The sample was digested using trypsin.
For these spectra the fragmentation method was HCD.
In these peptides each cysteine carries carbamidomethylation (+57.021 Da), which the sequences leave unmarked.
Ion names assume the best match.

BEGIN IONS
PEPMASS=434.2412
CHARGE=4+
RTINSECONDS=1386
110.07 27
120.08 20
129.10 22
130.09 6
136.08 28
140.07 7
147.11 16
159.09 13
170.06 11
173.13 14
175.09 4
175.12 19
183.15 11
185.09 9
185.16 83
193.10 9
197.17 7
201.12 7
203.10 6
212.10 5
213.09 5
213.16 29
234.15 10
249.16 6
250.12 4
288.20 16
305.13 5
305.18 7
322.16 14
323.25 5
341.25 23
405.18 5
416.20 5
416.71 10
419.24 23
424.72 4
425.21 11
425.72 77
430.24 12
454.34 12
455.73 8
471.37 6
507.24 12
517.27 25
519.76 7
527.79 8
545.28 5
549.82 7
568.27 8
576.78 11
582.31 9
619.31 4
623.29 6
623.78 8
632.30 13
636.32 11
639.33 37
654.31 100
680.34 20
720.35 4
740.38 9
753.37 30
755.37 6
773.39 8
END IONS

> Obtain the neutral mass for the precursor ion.
1732.936 Da. Working: subtract the proton mass 1.00728 from the m/z, then multiply by 4.

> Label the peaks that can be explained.
147.11	y1
545.28	y4
773.39	y6
455.73	y7++
519.76	y9++
576.78	y10++
341.25	b3
454.34	b4
129.10	y1-H2O
130.09	y1-NH3
568.27	y10-NH3++
632.30	y11-NH3++
323.25	b3-H2O
110.07	immonium H
120.08	immonium F

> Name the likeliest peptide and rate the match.
* KLVLQNGAHEVFNHK, 99%
Probable second peptide in the scan: IVFSDASK, charge 2, m/z 433.73; its peaks: b2 213.16, y2 234.15, y3 305.18, y5 507.24, y6 654.31, y7 753.37